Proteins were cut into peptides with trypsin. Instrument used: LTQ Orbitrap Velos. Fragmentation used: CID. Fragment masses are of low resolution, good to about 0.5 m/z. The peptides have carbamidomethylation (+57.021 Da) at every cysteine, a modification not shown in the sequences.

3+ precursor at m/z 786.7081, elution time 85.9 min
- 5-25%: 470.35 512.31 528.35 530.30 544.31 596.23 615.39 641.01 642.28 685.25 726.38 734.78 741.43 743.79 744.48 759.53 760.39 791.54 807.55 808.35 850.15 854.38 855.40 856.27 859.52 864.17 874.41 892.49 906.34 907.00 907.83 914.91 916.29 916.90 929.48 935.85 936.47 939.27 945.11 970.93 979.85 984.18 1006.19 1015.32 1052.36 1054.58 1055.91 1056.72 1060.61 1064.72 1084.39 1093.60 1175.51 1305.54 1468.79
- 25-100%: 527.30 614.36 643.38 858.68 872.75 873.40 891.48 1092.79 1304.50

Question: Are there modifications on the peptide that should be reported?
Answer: Negative.

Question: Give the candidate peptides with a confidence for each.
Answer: MVVAEITQGMDEYNYSGPVVR
Posterior probability: 0.99
Next best: none close

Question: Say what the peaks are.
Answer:
m/z 614.36: y6
m/z 872.75: b15^2+
m/z 527.30: y5
m/z 858.68: y15^2+
m/z 891.48: y8
m/z 1092.79: b20^2+
m/z 643.38: b6
m/z 1304.50: b12
m/z 470.35: y4
m/z 916.29: b16^2+
m/z 743.79: y13^2+
m/z 530.30: b5
m/z 734.78: b13^2+ or y13-H2O^2+
m/z 1060.61: b10
m/z 1064.72: y19^2+
m/z 892.49: y8 iso1
m/z 744.48: b7
m/z 791.54: b14^2+
m/z 528.35: y5 iso1
m/z 726.38: b7-H2O
m/z 1305.54: b12 iso1
m/z 1006.19: y18-H2O^2+
m/z 929.48: b9
m/z 854.38: b8-H2O
m/z 945.11: b17^2+
m/z 808.35: y14^2+
m/z 1054.58: y9
m/z 914.91: y16^2+
m/z 1175.51: b11
m/z 759.53: y7-H2O
m/z 1015.32: y18^2+
m/z 641.01: y11-H2O^2+
m/z 512.31: b5-H2O

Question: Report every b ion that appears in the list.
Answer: b5, b6, b7, b9, b10, b11, b12, b14, b15, b16, b17 and b20.

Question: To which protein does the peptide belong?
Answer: Phosphotriesterase-related protein (mhp389, Q600R5, Mesomycoplasma hyopneumoniae), residues 121 to 141.

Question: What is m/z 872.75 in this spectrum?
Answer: Peak at m/z 872.75, assigned b15^2+: the first 15 residues (MVVAEITQGMDEYNY), charge 2+.